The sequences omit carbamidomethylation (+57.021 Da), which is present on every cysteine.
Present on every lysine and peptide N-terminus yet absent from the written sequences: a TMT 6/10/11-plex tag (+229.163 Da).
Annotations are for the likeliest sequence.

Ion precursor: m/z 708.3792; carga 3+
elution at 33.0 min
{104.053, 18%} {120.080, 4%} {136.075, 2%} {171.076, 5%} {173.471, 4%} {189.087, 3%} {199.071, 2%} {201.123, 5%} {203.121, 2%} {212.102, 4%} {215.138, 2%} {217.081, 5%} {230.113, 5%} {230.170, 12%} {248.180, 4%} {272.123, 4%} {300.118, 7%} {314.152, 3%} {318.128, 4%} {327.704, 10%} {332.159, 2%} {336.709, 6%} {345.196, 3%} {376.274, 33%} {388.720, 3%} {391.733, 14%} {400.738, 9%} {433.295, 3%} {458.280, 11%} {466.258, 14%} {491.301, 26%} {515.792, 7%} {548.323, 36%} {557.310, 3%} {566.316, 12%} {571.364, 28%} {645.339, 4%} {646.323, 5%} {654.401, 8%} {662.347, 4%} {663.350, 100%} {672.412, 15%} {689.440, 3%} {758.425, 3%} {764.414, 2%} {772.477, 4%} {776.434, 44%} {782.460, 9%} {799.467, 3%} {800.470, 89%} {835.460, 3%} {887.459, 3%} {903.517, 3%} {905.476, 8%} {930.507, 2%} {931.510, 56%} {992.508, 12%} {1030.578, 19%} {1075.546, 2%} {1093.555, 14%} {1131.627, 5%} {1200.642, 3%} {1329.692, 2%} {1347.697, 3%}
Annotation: y1 +K at 376.274; y2 +D at 491.301; y3 +G at 548.323; y4 +N[Deamidated] at 663.350; y5 +I at 776.434; y5(2+) at 388.720; y6 +E at 905.476; y7 +S at 992.508; y8 +T at 1093.555; b1 +D at 345.196; b2 +I at 458.280; b3 +I at 571.364; b4 +T at 672.412; b5 +Q at 800.470; b6 +M at 931.510; b7 +V at 1030.578; b8 +T at 1131.627; b10 +SE at 1347.697; y4-H2O at 645.339; y4-NH3 at 646.323; y5-H2O at 758.425; y6-H2O at 887.459; y8-H2O at 1075.546; b4-H2O at 654.401; b5-H2O at 782.460; b9-H2O at 1200.642; b10-H2O at 1329.692; a5 at 772.477; a6 at 903.517; internal-TS-H2O at 171.076; internal-TS at 189.087; internal-SE-H2O at 199.071; internal-VT at 201.123; internal-TQ-H2O at 212.102; internal-IT at 215.138; internal-SE at 217.081; internal-TQ at 230.113; internal-TSE-H2O at 300.118; internal-TSE at 318.128; immonium M at 104.053; whole tag at 230.170
Possible peptides:
* DIITQMVTSEIN[Deamidated]GDK	99%
Modified residues: deamidation on N12; Elemental formula: C85[13C]8H157N19[15N]2O32S; Monoisotopic mass: 2122.1233 Da; Error: -3.6 ppm; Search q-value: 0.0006; Taxon: Chaetomium thermophilum; Observed mass: 2122.116 Da; Order taken from the database: none

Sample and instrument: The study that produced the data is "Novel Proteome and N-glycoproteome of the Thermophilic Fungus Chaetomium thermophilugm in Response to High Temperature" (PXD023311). The sample comes from Thermochaetoides thermophila. Recorded for this sample: strain: CGMCC 3.17990; material: mycelium; medium: CCM medium; time: 3 days growth; temperature: 30, 50 and 55 °C mixed in one TMT set; fraction: 11. The enzyme used for digestion was trypsin. Fragmentation was carried out by HCD, with Q Exactive Plus as the instrument.